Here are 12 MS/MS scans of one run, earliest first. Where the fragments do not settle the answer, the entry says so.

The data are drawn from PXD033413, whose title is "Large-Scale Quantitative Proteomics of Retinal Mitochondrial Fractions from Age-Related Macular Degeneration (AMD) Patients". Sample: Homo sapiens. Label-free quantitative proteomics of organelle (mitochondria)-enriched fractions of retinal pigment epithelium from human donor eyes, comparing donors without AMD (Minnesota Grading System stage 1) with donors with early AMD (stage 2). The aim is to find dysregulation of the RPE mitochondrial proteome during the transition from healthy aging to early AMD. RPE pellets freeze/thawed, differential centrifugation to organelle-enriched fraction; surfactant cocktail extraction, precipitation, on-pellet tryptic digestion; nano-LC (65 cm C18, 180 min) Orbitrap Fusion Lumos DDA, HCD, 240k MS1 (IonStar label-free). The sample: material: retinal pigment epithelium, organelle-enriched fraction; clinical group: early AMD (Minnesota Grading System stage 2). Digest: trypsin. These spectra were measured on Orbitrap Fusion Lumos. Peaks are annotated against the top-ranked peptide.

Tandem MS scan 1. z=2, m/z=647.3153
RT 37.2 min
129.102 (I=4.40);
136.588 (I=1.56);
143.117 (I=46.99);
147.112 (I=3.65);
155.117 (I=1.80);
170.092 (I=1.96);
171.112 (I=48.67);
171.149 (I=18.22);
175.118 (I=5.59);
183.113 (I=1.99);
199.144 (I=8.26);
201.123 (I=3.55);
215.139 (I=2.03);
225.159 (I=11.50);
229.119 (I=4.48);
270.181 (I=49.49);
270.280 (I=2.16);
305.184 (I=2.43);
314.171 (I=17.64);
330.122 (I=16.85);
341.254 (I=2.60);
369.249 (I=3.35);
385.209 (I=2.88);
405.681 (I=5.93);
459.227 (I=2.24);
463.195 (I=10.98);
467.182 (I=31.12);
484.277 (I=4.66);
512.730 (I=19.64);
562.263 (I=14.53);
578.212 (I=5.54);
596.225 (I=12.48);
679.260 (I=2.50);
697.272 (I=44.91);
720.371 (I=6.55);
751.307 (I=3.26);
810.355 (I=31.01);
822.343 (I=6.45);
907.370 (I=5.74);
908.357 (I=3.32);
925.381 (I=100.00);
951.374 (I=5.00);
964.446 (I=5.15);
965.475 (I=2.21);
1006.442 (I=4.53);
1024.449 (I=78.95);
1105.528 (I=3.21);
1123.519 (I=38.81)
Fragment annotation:
143.117	a2+
171.112	b2+
171.149	int(VV-CO)
199.144	int(VV)
201.123	int(DI-CO)
215.139	int(IT)
229.119	int(DI)
270.181	b3+
314.171	int(VVD)
330.122	y2+
341.254	a4+
369.249	b4+
405.681	y6++
463.195	y7++
467.182	y3+
484.277	b5+
512.730	y8++
562.263	y9++
578.212	y4-H2O+
596.225	y4+
679.260	y5-H2O+
697.272	y5+
810.355	y6+
907.370	y7-H2O+
925.381	y7+
1006.442	y8-H2O+
1024.449	y8+
1123.519	y9+
Proposed peptide: AVVVDITEHC(pam)H (75%)

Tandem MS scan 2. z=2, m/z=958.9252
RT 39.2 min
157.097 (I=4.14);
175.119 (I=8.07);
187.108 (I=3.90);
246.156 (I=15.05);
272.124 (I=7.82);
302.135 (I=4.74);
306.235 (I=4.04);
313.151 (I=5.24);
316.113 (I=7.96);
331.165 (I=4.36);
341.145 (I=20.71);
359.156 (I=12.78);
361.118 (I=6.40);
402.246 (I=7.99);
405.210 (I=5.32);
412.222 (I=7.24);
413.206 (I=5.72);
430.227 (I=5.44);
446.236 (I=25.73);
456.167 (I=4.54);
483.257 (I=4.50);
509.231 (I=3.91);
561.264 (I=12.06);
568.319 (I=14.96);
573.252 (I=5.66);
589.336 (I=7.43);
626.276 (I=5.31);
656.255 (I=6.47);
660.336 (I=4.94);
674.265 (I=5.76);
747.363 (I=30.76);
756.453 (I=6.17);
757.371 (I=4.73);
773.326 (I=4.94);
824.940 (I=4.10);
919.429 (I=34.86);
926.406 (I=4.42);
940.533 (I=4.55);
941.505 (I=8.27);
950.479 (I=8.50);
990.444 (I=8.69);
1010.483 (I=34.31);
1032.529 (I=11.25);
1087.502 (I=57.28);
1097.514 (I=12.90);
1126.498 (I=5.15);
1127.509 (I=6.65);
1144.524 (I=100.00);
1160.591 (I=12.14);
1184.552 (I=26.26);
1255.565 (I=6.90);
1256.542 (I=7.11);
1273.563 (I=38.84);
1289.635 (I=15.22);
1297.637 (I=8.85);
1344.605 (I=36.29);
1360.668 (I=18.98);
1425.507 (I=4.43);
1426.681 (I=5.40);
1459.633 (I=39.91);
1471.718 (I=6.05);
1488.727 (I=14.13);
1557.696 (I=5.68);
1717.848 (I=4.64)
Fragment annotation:
157.097	b2+
175.119	y1+
187.108	int(SV)
272.124	b3+
302.135	int(DSV)
316.113	int(DAE)
341.145	b4-H2O+
359.156	b4+
446.236	y4+
561.264	y5+
573.252	b6+
626.276	b7-H2O+
660.336	y6+
747.363	y7+
773.326	b8+
990.444	y10+
1087.502	y11+
1144.524	y12+
1255.565	y13-H2O+
1256.542	y13-NH3+
1273.563	y13+
1344.605	y14+
1459.633	y15+
Proposed peptide: VGDSVDAEGPAGDSVDAE(me)GR (45%); VGDSVDAEGPAGDSVDAEGR(me) (30%)
The peaks do not settle the modification site.

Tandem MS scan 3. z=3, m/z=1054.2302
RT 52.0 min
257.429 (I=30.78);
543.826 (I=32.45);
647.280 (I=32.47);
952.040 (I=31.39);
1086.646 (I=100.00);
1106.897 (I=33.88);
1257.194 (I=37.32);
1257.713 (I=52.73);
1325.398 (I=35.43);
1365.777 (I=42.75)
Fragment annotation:
543.826	y10++
647.280	b6+
952.040	y18++
1086.646	y10+
1257.194	y24++
Proposed peptide: TSEITDPAQVSKPTQGSAFKPPVPPRPQAK isolated at M+1 (60%)

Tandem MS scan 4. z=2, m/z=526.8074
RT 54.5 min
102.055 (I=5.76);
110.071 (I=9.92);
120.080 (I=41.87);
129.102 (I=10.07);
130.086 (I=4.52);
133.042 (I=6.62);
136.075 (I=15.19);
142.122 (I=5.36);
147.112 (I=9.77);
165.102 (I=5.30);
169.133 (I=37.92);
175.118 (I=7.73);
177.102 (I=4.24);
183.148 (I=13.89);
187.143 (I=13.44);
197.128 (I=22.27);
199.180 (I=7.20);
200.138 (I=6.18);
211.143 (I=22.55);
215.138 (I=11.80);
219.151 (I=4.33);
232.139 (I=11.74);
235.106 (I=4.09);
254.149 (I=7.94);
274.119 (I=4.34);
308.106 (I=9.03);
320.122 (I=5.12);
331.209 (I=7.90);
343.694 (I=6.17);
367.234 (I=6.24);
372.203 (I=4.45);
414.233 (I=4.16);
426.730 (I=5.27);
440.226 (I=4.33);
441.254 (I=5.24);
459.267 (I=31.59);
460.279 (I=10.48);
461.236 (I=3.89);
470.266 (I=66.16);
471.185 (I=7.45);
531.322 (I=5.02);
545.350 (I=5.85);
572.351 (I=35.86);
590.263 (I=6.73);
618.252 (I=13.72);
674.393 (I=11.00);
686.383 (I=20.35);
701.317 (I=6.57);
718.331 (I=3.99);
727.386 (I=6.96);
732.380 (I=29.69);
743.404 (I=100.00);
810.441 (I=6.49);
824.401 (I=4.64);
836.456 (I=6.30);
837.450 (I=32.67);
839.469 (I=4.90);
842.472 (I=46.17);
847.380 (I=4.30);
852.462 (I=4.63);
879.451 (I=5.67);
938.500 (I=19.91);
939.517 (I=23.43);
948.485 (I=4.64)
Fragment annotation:
175.118	y1+
183.148	a2+
211.143	b2+
232.139	y2+
254.149	int(PVG)
343.694	y6++
367.234	b4+
372.203	y7++
470.266	y9++
686.383	y6+
743.404	y7+
842.472	y8+
939.517	y9+
Proposed peptide: IPVGPE(me)TLGR (75%)

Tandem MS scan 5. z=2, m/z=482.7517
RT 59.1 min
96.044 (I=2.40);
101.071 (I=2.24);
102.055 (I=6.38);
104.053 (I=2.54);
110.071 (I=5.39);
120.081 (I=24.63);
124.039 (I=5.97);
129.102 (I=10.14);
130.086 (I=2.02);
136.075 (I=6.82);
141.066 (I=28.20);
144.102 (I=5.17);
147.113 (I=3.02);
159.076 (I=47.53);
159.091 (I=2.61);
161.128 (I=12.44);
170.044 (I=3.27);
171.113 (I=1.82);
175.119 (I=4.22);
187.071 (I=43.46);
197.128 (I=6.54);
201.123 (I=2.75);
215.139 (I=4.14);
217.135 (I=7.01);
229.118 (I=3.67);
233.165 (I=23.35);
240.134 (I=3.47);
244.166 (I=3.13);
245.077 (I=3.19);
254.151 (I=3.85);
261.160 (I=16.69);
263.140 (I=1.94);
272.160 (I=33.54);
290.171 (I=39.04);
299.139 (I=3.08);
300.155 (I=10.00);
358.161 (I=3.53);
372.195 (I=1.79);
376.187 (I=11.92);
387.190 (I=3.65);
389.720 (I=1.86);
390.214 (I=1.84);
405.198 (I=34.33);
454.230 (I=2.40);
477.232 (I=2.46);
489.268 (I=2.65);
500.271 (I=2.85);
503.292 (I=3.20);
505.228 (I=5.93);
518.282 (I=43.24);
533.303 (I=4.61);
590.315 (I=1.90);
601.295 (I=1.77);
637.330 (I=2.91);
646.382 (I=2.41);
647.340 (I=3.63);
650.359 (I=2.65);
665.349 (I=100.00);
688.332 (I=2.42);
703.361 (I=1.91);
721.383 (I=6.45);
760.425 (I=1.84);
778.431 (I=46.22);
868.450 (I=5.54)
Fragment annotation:
102.055	imm E
120.081	imm F
129.102	y1-H2O+
130.086	y1-NH3+
147.113	y1+
159.076	a2+
187.071	b2+
201.123	int(LD-CO)
229.118	int(LD)
233.165	int(IF-CO)
261.160	int(IF)
272.160	a3+
290.171	y2+
300.155	b3+
376.187	int(FLD)
387.190	y3-H2O+
389.720	y6++
405.198	y3+
489.268	int(IFLD)
500.271	y4-H2O+
518.282	y4+
647.340	y5-H2O+
665.349	y5+
760.425	y6-H2O+
778.431	y6+
Proposed peptide: GEIFLDE(me)K (90%)
Molecular formula: C44H69N9O15; Precursor mass error: -2.6 ppm; Bond coverage: 6 of 7; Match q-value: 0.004; From protein: Peroxiredoxin-like 2A (PRXL2A, Q9BRX8)

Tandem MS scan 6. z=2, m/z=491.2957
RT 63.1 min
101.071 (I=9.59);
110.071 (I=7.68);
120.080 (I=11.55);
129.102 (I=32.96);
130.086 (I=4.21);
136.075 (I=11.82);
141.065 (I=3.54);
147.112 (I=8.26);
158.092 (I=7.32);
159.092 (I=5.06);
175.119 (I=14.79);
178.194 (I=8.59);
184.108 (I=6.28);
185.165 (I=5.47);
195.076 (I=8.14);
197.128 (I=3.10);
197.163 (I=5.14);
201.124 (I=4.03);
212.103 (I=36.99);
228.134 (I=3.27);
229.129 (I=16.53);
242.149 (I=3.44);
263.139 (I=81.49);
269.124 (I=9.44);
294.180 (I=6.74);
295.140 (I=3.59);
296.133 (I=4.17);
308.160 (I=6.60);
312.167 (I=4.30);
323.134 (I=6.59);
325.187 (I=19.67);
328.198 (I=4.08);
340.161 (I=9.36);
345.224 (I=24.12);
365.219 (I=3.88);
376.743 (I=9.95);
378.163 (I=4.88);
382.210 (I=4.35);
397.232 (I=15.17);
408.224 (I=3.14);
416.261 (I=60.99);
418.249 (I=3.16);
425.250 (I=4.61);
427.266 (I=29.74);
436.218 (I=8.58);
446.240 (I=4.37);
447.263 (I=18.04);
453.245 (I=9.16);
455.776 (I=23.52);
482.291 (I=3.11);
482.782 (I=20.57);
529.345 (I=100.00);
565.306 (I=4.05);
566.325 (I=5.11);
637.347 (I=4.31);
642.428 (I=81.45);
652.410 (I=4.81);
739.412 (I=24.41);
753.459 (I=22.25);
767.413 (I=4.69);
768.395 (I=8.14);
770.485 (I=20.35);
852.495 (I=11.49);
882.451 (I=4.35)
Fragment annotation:
101.071	a2+
141.065	int(GT(-h2o))
158.092	y1-NH3+
175.119	y1+
184.108	a3+
212.103	b3+
242.149	int(QL)
269.124	int(GT(-h2o)Q)
312.167	a4+
323.134	b4-NH3+
325.187	int(T(-h2o)QL)
328.198	y3-NH3+
340.161	b4+
345.224	y3+
382.210	int(GT(-h2o)QL)
416.261	y4+
425.250	a5+
427.266	y8++
436.218	b5-NH3+
447.263	y9-NH3++
453.245	b5+
455.776	y9++
482.291	p-H2O++
482.782	p-NH3++
529.345	y5+
566.325	b6+
642.428	y6+
753.459	y7-NH3+
770.485	y7+
Proposed peptide: AGT(-h2o)QLLAGLR (90%)
Molecular formula: C43H76N14O12; Precursor mass error: +0.1 ppm; Bond coverage: 8 of 9; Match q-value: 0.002; From protein: Integrin alpha-V (ITGAV, P06756)

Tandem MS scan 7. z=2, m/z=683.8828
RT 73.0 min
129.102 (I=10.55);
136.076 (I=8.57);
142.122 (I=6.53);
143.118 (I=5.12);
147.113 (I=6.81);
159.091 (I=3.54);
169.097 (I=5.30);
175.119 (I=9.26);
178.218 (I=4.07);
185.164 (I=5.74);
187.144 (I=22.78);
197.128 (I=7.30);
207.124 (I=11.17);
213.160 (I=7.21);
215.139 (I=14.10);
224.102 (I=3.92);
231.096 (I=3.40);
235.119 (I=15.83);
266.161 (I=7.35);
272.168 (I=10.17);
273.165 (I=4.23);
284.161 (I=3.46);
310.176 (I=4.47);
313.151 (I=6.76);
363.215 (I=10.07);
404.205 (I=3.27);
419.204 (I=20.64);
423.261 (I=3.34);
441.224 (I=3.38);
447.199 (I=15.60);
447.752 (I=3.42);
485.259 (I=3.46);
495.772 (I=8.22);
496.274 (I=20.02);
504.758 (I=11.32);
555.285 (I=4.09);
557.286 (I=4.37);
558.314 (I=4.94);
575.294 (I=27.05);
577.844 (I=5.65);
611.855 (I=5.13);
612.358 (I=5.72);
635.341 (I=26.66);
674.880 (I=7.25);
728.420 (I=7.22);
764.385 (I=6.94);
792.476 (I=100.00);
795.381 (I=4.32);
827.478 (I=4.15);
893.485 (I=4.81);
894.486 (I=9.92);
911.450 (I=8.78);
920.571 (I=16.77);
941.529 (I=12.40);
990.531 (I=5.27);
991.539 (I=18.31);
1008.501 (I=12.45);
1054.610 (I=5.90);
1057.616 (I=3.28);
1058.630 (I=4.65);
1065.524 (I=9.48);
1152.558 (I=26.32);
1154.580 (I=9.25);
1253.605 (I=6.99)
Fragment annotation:
175.119	y1+
224.102	b3-H2O+
313.151	b4+
558.314	y4+
611.855	y11++
612.358	y11++ M+1
674.880	p-H2O++
728.420	y6+
941.529	y8+
1054.610	y9+
Proposed peptide: GSPAINVAVHVFR (90%)
Molecular formula: C62H99N19O16; Precursor mass error: -0.5 ppm; Bond coverage: 6 of 12

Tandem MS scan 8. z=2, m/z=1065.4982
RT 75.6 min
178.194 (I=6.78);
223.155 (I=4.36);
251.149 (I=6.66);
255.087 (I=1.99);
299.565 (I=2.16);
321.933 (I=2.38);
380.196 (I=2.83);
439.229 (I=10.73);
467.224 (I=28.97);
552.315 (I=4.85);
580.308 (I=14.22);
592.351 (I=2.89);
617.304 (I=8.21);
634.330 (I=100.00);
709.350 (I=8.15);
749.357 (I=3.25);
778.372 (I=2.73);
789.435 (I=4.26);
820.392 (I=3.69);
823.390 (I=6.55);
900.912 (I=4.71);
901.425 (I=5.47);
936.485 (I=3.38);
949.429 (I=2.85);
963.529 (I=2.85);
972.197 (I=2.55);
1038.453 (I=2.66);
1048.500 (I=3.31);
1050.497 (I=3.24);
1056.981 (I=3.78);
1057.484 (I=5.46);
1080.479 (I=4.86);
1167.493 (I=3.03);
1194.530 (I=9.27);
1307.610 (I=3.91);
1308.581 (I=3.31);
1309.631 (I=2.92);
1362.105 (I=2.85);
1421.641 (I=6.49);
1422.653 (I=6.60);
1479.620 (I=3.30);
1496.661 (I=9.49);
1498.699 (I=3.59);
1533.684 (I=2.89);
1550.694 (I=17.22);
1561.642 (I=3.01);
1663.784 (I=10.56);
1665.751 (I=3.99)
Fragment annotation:
223.155	int(LH-CO)
251.149	int(LH)
380.196	int(ELH)
439.229	a4+
467.224	b4+
552.315	a5+
580.308	b5+
617.304	y5-NH3+
634.330	y5+
709.350	b6+
749.357	y6+
820.392	y7+
823.390	b7+
900.912	y15++
936.485	b8+
949.429	y8+
1056.981	p-NH3++
1057.484	p-NH3++ M+1
1080.479	y9+
1194.530	y10+
1307.610	y11+
1421.641	y12+
1422.653	y12+ M+1
1479.620	b13-NH3+
1496.661	b13+
1533.684	y13-NH3+
1550.694	y13+
1663.784	y14+
Proposed peptide: SELHIENLNMEADPGQYR(me) (85%)
Molecular formula: C90H140N26O32S; Precursor mass error: -1.4 ppm; Bond coverage: 11 of 17; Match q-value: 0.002; From protein: Basigin (BSG, P35613)

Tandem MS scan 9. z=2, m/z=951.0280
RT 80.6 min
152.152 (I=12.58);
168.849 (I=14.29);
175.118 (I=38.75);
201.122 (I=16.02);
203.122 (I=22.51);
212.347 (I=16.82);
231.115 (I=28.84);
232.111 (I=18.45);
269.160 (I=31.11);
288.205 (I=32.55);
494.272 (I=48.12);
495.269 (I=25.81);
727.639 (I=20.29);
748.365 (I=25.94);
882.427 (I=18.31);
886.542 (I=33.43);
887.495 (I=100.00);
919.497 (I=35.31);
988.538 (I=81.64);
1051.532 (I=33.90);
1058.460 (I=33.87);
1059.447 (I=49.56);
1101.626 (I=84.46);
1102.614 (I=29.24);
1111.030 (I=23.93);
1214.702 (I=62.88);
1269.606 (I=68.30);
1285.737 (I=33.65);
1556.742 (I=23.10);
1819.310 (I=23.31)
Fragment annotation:
175.118	y1+
203.122	a2+
231.115	b2+
288.205	y2+
887.495	y8+
988.538	y9+
1101.626	y10+
1214.702	y11+
1285.737	y12+
Proposed peptide: MVLGSQALLTPTSADKLR (90%)
Molecular formula: C82H145N23O26S; Precursor mass error: -2.0 ppm; Bond coverage: 8 of 17; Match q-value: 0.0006; From protein: 2-hydroxyacyl-CoA lyase 2 (ILVBL, A1L0T0)

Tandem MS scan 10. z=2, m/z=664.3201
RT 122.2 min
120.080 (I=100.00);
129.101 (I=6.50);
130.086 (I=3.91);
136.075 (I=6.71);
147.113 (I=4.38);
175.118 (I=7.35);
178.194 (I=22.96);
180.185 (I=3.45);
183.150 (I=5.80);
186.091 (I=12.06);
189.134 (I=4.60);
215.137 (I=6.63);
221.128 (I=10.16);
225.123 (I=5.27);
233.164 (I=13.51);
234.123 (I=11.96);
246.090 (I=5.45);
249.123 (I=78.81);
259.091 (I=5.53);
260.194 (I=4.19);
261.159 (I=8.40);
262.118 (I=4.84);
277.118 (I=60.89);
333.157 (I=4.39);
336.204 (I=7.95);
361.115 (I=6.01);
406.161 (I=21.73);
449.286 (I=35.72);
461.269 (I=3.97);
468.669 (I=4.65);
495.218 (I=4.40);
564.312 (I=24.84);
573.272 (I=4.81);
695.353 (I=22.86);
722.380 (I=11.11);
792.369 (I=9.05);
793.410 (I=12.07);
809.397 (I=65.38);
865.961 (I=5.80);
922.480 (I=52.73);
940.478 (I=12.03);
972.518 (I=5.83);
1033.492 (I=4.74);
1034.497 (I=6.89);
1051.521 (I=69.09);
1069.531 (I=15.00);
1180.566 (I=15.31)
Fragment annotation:
120.080	imm F
189.134	y1+
233.164	int(LF-CO)
246.090	int(NM)
249.123	a2+
259.091	int(EE)
261.159	int(LF)
277.118	b2+
336.204	y2+
361.115	int(NMD)
406.161	b3+
449.286	y3+
564.312	y4+
695.353	y5+
792.369	y6-NH3+
809.397	y6+
922.480	y7+
1034.497	y8-NH3+
1051.521	y8+
1180.566	y9+
Proposed peptide: FEELNMDLFR(me) (85%)
Molecular formula: C60H90N14O18S; Precursor mass error: -1.6 ppm; Bond coverage: 9 of 9; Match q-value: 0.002; From protein: Endoplasmic reticulum chaperone BiP (HSPA5, P11021)

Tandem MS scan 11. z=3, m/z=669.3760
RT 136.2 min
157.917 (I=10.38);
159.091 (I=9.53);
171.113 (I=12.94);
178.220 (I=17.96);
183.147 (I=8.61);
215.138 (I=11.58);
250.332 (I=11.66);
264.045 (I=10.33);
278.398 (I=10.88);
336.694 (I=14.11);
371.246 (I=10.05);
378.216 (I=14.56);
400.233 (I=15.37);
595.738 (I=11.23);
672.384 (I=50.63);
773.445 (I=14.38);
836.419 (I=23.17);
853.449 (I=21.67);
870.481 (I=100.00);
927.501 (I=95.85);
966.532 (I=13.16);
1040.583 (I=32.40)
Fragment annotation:
159.091	imm W
171.113	b2+
215.138	int(LT)
336.694	y5++
378.216	y6-H2O++
672.384	y5+
836.419	b10-NH3+
853.449	b10+
870.481	y7+
927.501	y8+
966.532	b11+
1040.583	y9+
Proposed peptide: GLVNNAGVAGIIGPTPWLTR (90%)
Molecular formula: C91H148N26O25; Precursor mass error: -2.4 ppm; Bond coverage: 6 of 19; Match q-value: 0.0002; From protein: Retinol dehydrogenase 5 (RDH5, Q92781)

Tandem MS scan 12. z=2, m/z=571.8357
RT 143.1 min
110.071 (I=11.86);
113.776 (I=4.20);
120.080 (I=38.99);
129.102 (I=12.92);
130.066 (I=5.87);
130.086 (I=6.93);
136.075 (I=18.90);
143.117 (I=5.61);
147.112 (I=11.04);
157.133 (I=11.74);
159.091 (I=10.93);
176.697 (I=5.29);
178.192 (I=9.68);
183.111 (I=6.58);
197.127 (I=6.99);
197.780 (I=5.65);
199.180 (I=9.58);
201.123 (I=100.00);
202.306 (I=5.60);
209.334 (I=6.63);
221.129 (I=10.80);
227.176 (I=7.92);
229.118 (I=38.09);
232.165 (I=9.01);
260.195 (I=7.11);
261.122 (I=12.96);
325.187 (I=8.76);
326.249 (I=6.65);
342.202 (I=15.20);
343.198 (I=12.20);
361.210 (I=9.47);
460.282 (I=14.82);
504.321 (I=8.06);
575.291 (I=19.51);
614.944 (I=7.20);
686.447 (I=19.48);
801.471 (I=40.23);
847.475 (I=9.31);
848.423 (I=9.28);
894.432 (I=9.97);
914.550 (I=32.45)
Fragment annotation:
129.102	y1-H2O+
130.086	y1-NH3+
147.112	y1+
199.180	int(LL-CO)
201.123	a2+
227.176	int(LL)
229.118	b2+
342.202	b3+
343.198	y3-H2O+
361.210	y3+
460.282	y4+
686.447	y6+
801.471	y7+
914.550	y8+
Proposed peptide: DLLDLLVE(me)AK (65%)